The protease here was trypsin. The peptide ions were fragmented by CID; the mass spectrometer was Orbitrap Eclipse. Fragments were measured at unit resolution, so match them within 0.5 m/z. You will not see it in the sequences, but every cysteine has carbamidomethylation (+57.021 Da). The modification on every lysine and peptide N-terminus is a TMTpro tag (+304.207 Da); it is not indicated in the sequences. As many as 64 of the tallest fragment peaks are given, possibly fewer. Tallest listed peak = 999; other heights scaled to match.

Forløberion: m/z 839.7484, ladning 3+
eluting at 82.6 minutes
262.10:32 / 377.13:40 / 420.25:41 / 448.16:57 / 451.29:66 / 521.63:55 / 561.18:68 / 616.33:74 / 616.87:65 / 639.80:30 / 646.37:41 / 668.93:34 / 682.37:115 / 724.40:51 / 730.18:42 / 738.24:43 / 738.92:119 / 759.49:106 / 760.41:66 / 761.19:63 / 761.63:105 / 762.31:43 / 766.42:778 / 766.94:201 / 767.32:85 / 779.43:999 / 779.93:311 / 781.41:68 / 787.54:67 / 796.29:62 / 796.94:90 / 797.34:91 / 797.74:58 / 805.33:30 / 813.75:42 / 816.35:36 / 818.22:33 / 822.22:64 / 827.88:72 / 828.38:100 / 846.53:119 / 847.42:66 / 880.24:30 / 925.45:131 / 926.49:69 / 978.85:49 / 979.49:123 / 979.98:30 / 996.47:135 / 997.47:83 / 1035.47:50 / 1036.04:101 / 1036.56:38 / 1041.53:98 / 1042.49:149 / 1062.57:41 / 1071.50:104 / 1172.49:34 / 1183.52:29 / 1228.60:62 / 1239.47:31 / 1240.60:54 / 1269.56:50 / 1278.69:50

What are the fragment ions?
262.10: y2
377.13: y3
448.16: y4
724.40: y6
781.41: y7
925.45: y9
996.47: y10
646.37: b4
759.49: b5
846.53: b6
1278.69: b10
761.63: b12^2
797.34: b13^2
1071.50: b19^2
760.41: b5 M+1
847.42: b6 M+1
997.47: y10 M+1

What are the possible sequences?
GGLNLSPDGYGWASGGYIADSR (confidence 0.99)

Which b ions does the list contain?
b4, b5, b6, b10, b12, b13 and b19.

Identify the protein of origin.
Putative secreted protein (KY5_0172, A0A291Q0G6), residues 167 to 188.